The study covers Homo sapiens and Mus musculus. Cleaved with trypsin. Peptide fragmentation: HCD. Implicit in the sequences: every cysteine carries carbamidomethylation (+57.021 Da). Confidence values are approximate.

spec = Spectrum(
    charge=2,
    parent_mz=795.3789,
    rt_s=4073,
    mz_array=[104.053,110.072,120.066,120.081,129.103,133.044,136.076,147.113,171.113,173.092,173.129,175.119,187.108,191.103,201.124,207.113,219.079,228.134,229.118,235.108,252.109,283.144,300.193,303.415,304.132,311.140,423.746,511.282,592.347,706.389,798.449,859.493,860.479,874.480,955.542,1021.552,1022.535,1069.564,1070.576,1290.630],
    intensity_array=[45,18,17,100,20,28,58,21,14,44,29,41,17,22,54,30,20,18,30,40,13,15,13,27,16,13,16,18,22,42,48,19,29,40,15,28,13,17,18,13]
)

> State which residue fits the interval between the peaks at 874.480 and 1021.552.
The step is 147.072; phenylalanine (F) has residue mass 147.068 and matches it.

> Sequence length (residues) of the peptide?
A total of 14 residues.

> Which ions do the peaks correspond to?
120.066 -> y1 +T | 191.103 -> y2 +A | 229.118 -> b2 +VE | 592.347 -> b5 +LLH | 706.389 -> b6 +N | 874.480 -> b8 +PA | 1021.552 -> b9 +F | 511.282 -> b9(2+) | 173.092 -> y2-18 | 304.132 -> y3-18 | 201.124 -> a2 | 219.079 -> internal SM | 252.109 -> internal HN | 104.053 -> imm(M) | 110.072 -> imm(H) | 120.081 -> imm(F) | 133.044 -> imm(C(cam))

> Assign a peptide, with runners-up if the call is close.
1) VELLHNPAFCSMAT [0.99]

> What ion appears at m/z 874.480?
The annotation at m/z 874.480 is b8, which stands for the first 8 residues (VELLHNPA), charge 1+.

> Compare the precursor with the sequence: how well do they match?
Theoretical m/z 795.3762; mass error +3.4 ppm.

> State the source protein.
Complement C3 (C3, P01027, Mus musculus), residues 864 to 877.

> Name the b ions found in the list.
b2, b5, b6, b8 and b9.